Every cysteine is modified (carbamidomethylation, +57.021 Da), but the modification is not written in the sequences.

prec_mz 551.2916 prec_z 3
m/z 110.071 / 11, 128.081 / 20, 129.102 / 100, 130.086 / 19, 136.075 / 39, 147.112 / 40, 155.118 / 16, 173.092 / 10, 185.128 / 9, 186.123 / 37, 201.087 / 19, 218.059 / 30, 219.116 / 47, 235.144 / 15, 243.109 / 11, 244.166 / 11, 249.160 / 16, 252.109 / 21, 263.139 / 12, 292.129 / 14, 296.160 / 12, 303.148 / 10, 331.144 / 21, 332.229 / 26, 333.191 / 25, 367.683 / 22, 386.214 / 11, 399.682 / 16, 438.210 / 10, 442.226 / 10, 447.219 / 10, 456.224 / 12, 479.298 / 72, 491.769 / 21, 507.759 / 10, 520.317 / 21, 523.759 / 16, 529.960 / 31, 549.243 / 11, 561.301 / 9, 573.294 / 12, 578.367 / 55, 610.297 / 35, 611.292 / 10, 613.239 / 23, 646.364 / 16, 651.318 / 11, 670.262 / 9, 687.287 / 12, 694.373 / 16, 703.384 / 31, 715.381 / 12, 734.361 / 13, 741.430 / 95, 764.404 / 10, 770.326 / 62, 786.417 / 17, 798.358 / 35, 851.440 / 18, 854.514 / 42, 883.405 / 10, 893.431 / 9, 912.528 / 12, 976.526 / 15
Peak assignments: 110.071 = imm H, 129.102 = y1-18, 130.086 = y1-17, 136.075 = imm Y, 147.112 = y1, 186.123 = int. GK, 219.116 = a2, 235.144 = int. YV-28, 252.109 = int. NH, 263.139 = int. YV, 332.229 = y3, 333.191 = int. FGK, 399.682 = b7^2+, 438.210 = int. HDGK, 447.219 = b8-18^2+, 456.224 = b8^2+, 479.298 = y4, 520.317 = y9^2+, 529.960 = parent-64^3+, 549.243 = b5-64, 578.367 = y5, 613.239 = b5, 646.364 = y11^2+, 670.262 = b6, 694.373 = y12-18^2+, 703.384 = y12^2+, 734.361 = b7-64, 741.430 = y6, 798.358 = b7, 854.514 = y7, 893.431 = b8-18
Assignment: M[Oxidation]VNHDGKIYVFGKK
Probability: 0.99
Formula: C75H118N20O20S | Cleavages seen: 10 of 13 | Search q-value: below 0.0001 | Order not fixed by the main ion series: M1-V2, H4-D5, G12-K13
Probable co-eluting peptide: CGICGGYASR [z=2] - 218.059 = b2, 331.144 = b3, 610.297 = y6, 770.326 = y7, 883.405 = y8

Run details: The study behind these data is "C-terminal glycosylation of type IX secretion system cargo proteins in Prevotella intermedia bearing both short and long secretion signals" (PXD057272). The sample was sourced from Prevotella intermedia ATCC 25611 = DSM 20706. Experimental condition: strain: ATCC 25611; medium: brain-heart infusion and tryptic soy broth with hemin, vitamin K and cysteine; time: 24 h growth. Proteins were cut into peptides with trypsin. Tandem mass spectra were obtained on Orbitrap Fusion Lumos.